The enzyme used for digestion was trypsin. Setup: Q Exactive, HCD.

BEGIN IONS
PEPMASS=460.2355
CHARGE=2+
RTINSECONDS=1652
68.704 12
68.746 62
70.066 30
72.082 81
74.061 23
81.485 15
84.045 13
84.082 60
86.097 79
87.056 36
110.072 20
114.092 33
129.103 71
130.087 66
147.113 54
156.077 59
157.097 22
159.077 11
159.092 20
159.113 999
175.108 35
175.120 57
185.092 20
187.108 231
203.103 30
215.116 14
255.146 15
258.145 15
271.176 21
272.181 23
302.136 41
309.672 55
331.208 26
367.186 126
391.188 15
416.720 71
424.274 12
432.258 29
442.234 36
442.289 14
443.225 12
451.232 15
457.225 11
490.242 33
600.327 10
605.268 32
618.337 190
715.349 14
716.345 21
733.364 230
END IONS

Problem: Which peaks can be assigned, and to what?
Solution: 159.113 a2, 187.108 b2, 733.364 y5, 618.337 y4, 367.186 y5^2+, 72.082 imm V, 129.103 y1-18, 416.720 y6^2+, 130.087 y1-17, 84.082 imm K-17, 309.672 y4^2+, 147.113 y1, 302.136 b3, 432.258 y3, 716.345 y5-17, 159.092 imm W, 451.232 precursor-18^2+, 258.145 y2-18, 715.349 y5-18, 84.045 imm E-18, 600.327 y4-18

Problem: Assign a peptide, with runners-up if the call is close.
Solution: SVDWREK
Conf.: 99%

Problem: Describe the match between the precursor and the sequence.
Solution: Theoretical m/z 460.2352; mass error +0.6 ppm.

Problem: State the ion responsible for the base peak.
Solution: At m/z 159.113 the ion is a2, which denotes the first 2 residues (SV), charge 1+, minus CO.